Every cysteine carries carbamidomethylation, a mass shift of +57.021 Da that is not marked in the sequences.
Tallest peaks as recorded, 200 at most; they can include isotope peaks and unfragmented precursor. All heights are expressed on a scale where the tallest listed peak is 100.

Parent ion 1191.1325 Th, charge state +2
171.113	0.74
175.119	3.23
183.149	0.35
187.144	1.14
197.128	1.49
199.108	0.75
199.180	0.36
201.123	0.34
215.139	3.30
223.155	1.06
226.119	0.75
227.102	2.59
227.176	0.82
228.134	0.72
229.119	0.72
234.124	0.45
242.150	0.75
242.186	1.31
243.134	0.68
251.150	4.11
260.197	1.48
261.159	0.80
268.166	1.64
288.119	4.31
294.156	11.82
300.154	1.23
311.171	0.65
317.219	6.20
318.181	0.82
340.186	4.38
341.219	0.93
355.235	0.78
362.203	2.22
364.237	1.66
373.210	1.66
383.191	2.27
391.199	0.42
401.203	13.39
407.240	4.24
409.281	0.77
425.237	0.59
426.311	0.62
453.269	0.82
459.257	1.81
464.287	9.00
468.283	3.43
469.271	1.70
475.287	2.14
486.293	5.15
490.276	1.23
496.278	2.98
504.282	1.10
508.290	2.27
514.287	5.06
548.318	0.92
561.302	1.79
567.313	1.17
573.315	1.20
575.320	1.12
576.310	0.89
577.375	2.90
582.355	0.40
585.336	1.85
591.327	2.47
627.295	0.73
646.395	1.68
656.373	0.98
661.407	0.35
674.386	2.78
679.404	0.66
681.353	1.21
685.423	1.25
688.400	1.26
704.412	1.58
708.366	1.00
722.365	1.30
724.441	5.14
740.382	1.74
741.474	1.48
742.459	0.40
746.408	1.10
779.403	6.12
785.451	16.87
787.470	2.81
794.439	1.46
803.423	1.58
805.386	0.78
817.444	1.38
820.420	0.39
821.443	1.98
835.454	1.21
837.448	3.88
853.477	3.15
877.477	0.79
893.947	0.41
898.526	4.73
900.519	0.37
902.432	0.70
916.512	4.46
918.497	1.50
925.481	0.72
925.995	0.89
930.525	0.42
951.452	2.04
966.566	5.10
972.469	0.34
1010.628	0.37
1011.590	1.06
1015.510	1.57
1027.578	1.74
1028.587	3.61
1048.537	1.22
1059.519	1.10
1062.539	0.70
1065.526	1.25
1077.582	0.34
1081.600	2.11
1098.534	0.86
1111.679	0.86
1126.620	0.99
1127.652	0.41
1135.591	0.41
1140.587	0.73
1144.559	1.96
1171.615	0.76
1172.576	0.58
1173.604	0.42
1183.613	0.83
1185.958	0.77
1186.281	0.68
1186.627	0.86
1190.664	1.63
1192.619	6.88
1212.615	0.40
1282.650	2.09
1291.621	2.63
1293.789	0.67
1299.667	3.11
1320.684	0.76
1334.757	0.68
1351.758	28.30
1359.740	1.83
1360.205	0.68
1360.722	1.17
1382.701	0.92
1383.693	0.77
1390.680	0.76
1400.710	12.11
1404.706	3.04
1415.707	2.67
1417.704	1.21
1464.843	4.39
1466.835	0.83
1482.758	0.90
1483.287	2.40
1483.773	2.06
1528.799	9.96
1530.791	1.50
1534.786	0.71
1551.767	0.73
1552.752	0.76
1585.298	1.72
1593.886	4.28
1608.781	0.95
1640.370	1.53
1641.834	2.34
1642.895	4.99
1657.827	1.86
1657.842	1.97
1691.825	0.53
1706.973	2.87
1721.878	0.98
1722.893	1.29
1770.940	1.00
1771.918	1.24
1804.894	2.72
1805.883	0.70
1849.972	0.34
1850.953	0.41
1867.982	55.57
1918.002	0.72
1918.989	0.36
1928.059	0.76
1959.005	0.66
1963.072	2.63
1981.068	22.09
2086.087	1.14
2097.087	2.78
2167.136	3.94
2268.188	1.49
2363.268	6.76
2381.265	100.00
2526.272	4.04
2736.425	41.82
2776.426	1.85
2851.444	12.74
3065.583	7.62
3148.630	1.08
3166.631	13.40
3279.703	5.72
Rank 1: LTADLPELKTW(+31.99)DLEFLFGIK (confidence 0.90)
PTMs: dioxidation on W11
Chemical formula: C113H173N23O33
Calculated mass: 2380.2566 Da
Bond coverage: 17 of 19
Taxon: Nematostella vectensis
Neutral mass: 2380.250 Da
Order taken from the database: A3-D4, I19-K20
Assigned peaks: y2 at 260.197 | y3 at 317.219 | y4 at 464.287 | y5 at 577.375 | y6 at 724.441 | y8 at 966.566 | y9 at 1081.600 | y10 at 1299.667 | y11 at 1400.710 | y13²⁺ at 821.443 | y14 at 1770.940 | y15 at 1867.982 | y16 at 1981.068 | y18 at 2167.136 | y19 at 2268.188 | b2 at 215.139 | b4 at 401.203 | b5 at 514.287 | b7 at 740.382 | b8 at 853.477 | b12 at 1415.707 | b13 at 1528.799 | b14 at 1657.827 | b15 at 1804.894 | b16 at 1918.002 | y2-H2O at 242.186 | y11-H2O at 1382.701 | y15-H2O at 1849.972 | y15-NH3 at 1850.953 | y15-H2O²⁺ at 925.481 | y16-H2O at 1963.072 | b2-H2O at 197.128 | b3-H2O at 268.166 | b4-H2O at 383.191 | b5-H2O at 496.278 | b7-H2O at 722.365 | b8-H2O at 835.454 | b14-H2O²⁺ at 820.420 | b15-H2O²⁺ at 893.947 | a2 at 187.144 | a4 at 373.210 | a5 at 486.293 | precursor at 2381.265 | int(TAD) at 288.119 | int(ADL) at 300.154 | int(LFG) at 318.181 | int(LPE) at 340.186 | int(LPEL) at 453.269 | int(PELK) at 468.283 | int(LKTW(+31.99)) at 561.302 | y11-H2O M+1 at 1383.693 | b15 M+1 at 1805.883 | b16 M+1 at 1918.989

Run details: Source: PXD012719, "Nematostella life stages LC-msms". organism=Nematostella vectensis. Cleavage enzyme: trypsin. Acquisition was done on Q Exactive. Charge deconvolution was applied to those fragments whose charge was readable.